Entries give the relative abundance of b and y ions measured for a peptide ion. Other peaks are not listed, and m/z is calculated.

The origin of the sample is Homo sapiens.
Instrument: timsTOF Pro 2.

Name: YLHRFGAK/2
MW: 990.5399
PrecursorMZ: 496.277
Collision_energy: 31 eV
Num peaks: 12
218.1499 410 y2
275.1714 285 y3
277.1547 180 b2
414.2136 360 b3
422.2398 273 y4
570.3147 155 b4
578.3409 161 y5
715.3998 999 y6
717.3831 192 b5
774.4045 372 b6
828.4839 292 y7
845.4417 316 b7

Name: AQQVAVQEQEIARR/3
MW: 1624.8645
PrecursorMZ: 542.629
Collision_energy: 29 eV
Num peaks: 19
328.1616 266 b3
331.2201 236 y2
386.7249 278 y6^2
402.2572 164 y3
451.2462 240 y7^2
515.2755 232 y8^2
515.3412 105 y4
564.8096 367 y9^2
600.3282 999 y10^2
644.3839 169 y5
649.8624 476 y11^2
713.8917 902 y12^2
772.4424 202 y6
901.4850 110 y7
1029.5436 46 y8
1111.5378 122 b10
1128.6119 114 y9
1199.6492 160 y10
1298.7175 42 y11

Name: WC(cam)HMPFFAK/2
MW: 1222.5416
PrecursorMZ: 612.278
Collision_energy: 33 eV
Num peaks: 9
365.2183 509 y3
484.1761 999 b3
512.2867 113 y4
609.3395 584 y5
615.2166 509 b4
740.3800 434 y6
859.3378 217 b6
877.4389 575 y7
1037.4696 283 y8

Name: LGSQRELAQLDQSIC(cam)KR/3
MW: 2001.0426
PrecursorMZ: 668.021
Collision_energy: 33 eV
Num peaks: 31
288.6679 493 y4^2
303.2139 584 y2
332.1840 298 y5^2
392.7192 272 b7^2
396.2133 739 y6^2
428.2378 649 b8^2
453.7267 506 y7^2
463.2446 272 y3
492.2671 311 b9^2
510.2688 623 y8^2
548.8091 714 b10^2
574.2980 519 y9^2
576.3286 999 y4
606.3226 363 b11^2
663.3607 532 y5
666.3586 623 y11^2
671.3471 519 b6
784.4312 441 b7
791.4193 623 y6
855.4683 285 b8
872.9598 843 y14^2
906.4462 363 y7
914.4727 130 b16^2
944.9865 272 y16^2
983.5269 389 b9
1019.5302 597 y8
1096.6110 428 b10
1147.5889 143 y9
1211.6378 324 b11
1218.6260 156 y10
1426.7285 143 b13

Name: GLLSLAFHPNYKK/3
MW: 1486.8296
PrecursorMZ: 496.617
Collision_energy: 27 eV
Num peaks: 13
275.2078 480 y2
371.2289 266 b4
393.7165 860 y6^2
438.2711 531 y3
467.2507 619 y7^2
502.7693 784 y8^2
559.3113 139 y9^2
602.8273 341 y10^2
649.3668 999 y5
659.3693 367 y11^2
786.4257 619 y6
933.4941 430 y7
1004.5312 139 y8

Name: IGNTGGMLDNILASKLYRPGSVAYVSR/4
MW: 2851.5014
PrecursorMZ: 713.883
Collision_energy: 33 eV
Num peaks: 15
285.1557 150 b3
386.2034 479 b4
546.3015 329 y10^2
627.8331 999 y11^2
684.3751 329 y12^2
791.9387 137 y14^2
827.4572 315 y15^2
838.4418 671 y8
883.9992 479 y16^2
935.4945 397 y9
997.5627 164 y18^2
1055.0762 493 y19^2
1086.5248 137 b11
1111.6183 575 y20^2
1254.6589 301 y11

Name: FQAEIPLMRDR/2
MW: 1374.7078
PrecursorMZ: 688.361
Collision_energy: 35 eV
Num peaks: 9
276.1343 470 b2
347.1714 685 b3
476.2140 607 b4
690.3716 881 y5
787.4243 450 y6
799.4349 196 b7
900.5084 431 y7
1100.5881 999 y9
1201.6034 490 b10

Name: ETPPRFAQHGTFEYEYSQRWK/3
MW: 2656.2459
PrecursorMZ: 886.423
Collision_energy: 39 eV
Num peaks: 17
532.7672 626 b9^2
561.2780 320 b10^2
611.8018 373 b11^2
685.3360 493 b12^2
704.3839 533 y5
718.3357 426 y10^2
749.8573 999 b13^2
865.8997 679 y13^2
867.4471 413 y6
977.4420 813 b16^2
1084.9873 386 b18^2
1159.5531 413 y8
1214.0851 826 y19^2
1222.5963 133 b11
1288.5957 293 y9
1435.6641 373 y10
1593.7333 733 y12